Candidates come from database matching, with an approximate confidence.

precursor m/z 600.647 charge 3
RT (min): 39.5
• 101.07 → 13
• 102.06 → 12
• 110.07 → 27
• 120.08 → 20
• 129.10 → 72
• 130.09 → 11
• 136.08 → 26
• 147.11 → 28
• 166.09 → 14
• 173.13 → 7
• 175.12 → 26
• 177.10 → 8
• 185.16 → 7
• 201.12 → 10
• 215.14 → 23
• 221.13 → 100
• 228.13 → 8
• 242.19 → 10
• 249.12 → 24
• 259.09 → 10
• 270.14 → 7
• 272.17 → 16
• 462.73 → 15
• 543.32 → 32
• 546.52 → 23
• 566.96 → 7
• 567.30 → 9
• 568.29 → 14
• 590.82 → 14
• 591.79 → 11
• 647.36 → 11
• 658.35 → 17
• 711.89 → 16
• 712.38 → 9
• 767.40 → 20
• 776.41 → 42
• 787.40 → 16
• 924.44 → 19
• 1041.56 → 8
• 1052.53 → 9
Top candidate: TFEELKKHEDSAIPR
Reliability: 99%
Mods: none | Elemental formula: C79H126N22O26 | Intensity explained: 60% | Cleavages seen: 11 of 14 | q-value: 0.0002 | Measured neutral mass: 1798.919 Da | Stretches of unproven order: S11-I13
Matched peaks:
102.06 imm E
110.07 imm H
120.08 imm F
175.12 y1
221.13 a2
242.19 int LK
249.12 b2
259.09 int EE
272.17 y2
462.73 y8^2
543.32 y5
566.96 y14^3
567.30 y14^3 13C
590.82 y10^2
647.36 y11^2
658.35 y6
711.89 y12^2
767.40 y13-H2O^2
776.41 y13^2
787.40 y7
924.44 y8

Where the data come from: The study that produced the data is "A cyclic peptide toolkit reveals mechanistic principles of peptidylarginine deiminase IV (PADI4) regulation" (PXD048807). The sample analysed here came from Mus musculus. Recorded for this sample: strain: E14 mouse embryonic stem cells; material: cell lysate; genotype: stable expression of human PADI4; extract: cyclic peptide pull-down. Proteolysis was carried out with trypsin. Fragmentation by HCD; spectra measured on Q Exactive.